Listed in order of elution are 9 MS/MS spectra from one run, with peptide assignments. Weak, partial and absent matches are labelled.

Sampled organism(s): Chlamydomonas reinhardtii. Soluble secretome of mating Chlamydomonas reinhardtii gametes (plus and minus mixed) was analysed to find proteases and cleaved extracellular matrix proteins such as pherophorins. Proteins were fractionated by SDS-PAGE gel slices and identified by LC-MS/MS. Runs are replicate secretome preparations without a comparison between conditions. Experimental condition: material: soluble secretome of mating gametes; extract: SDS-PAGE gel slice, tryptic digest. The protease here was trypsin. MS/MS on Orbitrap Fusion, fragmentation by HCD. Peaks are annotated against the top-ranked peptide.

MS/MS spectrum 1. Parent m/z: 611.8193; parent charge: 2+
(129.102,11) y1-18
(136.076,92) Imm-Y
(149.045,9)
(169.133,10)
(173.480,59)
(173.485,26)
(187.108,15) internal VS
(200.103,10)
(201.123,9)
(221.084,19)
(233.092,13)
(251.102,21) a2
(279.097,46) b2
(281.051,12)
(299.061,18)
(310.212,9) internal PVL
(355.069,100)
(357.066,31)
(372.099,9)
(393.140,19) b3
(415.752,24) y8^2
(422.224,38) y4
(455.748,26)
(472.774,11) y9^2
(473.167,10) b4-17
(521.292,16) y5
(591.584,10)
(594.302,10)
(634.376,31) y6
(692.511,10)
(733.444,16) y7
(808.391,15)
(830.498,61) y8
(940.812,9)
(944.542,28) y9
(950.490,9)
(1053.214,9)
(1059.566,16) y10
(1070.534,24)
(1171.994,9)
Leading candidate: YDNPVLVSTSK
Conf.: 99%
Theoretical neutral mass: 1221.6241 Da
Share of listed intensity explained: 50%
Bonds covered: 7 of 10

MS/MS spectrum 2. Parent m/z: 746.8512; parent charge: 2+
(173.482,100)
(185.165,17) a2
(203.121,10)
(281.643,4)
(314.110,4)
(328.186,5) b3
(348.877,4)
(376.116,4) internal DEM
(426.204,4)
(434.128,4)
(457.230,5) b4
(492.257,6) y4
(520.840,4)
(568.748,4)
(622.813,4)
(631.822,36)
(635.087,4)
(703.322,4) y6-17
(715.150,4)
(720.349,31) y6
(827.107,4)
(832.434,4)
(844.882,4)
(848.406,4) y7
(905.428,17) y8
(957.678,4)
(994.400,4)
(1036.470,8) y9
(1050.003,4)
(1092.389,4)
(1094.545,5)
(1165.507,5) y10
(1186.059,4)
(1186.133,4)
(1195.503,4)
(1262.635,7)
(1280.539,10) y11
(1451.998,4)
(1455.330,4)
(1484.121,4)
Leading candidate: LVDEMGQPMGPYR
Conf.: 99%
Theoretical neutral mass: 1491.6850 Da
Share of listed intensity explained: 32%
Bonds covered: 7 of 12
Source protein: PPM-type phosphatase domain-containing protein (CHLRE_01g030200v5, A8HQG8)

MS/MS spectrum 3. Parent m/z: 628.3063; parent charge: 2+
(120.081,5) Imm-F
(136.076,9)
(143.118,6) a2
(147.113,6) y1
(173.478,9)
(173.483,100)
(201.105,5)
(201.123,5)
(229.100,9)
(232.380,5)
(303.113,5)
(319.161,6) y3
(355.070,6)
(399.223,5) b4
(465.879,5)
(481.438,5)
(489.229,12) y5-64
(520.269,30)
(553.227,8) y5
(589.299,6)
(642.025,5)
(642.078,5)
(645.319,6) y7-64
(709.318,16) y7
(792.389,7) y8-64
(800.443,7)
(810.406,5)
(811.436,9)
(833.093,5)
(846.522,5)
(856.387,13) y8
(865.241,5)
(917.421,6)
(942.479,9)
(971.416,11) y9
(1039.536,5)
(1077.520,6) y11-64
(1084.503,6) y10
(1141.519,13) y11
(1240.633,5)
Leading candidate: IGLDFGVSM(ox)GDK isolated at M+1
Conf.: 90%
Theoretical neutral mass: 1253.5962 Da
Share of listed intensity explained: 33%
Bonds covered: 8 of 11

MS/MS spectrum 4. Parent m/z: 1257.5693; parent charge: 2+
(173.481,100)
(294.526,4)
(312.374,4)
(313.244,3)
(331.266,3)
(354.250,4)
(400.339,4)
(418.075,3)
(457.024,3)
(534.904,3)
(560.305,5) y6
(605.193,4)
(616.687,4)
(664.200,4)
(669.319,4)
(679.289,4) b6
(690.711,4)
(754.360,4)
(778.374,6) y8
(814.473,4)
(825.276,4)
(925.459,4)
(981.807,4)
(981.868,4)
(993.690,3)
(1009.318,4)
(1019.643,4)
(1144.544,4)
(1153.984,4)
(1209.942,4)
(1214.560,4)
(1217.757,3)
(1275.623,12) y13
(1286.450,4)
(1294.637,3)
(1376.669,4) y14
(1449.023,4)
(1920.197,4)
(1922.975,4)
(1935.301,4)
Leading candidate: GLC(cam)SNFLC(cam)DATPGTEISMTGPTGK
Conf.: 60%
Could also be: something unlisted (40%)

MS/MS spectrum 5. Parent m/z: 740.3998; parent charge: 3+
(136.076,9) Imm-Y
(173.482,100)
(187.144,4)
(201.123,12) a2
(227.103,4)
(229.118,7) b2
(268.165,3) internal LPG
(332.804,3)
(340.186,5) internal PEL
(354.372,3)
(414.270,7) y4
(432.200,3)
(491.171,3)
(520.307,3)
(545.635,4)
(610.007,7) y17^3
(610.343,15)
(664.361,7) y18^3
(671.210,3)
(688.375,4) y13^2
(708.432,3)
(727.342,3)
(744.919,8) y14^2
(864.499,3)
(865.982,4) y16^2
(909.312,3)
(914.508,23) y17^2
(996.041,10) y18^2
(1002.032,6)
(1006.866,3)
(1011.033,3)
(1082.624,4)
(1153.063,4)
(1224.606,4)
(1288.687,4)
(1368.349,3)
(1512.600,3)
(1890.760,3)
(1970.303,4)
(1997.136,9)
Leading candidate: EVYPELLAFHDHVAALPGIK
Conf.: 90%
Theoretical neutral mass: 2218.1786 Da
Share of listed intensity explained: 33%
Bonds covered: 6 of 19
Source protein: glutathione transferase (CHLRE_17g742450v5, A0A2K3CRT9)

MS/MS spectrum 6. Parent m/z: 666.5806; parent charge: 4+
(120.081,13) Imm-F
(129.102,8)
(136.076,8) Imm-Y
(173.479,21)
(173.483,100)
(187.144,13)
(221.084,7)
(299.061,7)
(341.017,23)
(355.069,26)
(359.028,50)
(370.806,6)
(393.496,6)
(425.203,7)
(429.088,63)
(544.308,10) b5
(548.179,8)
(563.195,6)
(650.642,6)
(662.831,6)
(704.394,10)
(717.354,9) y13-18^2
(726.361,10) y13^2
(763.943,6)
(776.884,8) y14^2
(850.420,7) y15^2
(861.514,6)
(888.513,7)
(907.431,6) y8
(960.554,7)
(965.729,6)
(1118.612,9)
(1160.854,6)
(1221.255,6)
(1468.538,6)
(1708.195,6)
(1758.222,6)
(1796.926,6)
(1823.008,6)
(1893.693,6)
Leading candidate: KSQSLYQEFTSTLDKAEATTC(cam)VR
Conf.: 60%
Could also be: something unlisted (40%)

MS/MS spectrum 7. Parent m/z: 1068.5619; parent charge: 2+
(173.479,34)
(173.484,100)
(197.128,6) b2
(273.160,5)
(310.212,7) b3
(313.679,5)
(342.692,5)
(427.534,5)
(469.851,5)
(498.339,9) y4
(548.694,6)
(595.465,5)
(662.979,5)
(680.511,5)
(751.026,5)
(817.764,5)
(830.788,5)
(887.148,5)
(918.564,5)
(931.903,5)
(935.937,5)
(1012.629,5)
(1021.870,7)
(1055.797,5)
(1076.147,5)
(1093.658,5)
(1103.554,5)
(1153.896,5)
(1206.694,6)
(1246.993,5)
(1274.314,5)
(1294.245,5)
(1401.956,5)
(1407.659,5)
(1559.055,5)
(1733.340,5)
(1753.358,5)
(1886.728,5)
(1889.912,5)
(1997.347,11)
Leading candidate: VPIVC(cam)TGNDFSTLYAPLIR
Conf.: 60%
Could also be: something unlisted (40%)

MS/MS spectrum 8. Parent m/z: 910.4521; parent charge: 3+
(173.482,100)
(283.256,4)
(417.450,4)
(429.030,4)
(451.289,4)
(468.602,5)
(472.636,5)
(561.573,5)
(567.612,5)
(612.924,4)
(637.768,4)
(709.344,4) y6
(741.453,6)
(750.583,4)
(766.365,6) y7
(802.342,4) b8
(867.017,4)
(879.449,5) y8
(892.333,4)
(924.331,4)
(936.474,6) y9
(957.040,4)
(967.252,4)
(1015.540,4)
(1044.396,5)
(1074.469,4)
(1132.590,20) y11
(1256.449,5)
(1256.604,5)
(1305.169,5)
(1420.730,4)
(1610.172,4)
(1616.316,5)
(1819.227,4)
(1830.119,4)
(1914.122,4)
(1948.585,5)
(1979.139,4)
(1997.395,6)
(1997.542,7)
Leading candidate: NGDADVMVAGGSEAPIIPVGLGGFVAC(cam)R
Conf.: 90%
Theoretical neutral mass: 2728.3313 Da
Share of listed intensity explained: 15%
Bonds covered: 6 of 27
Source protein: 3-oxoacyl-[acyl-carrier-protein] synthase (CHLRE_11g467723v5, A0A2K3D7U3)

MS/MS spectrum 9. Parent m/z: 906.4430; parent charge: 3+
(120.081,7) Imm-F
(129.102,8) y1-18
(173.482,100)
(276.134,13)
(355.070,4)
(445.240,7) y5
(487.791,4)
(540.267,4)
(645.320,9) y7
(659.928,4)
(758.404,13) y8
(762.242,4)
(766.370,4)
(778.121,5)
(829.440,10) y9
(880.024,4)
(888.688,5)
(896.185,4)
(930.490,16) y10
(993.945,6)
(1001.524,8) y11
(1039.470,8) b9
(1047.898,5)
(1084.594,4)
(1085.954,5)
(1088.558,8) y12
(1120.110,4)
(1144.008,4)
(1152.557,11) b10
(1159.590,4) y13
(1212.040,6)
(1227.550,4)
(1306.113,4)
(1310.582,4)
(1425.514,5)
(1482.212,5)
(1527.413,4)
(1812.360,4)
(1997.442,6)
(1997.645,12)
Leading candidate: KYPDVSYADLFQMASATAIEASGGPK
Conf.: 90%
Theoretical neutral mass: 2716.3054 Da
Share of listed intensity explained: 31%
Bonds covered: 10 of 25
Source protein: L-ascorbate peroxidase (apx1, O49822)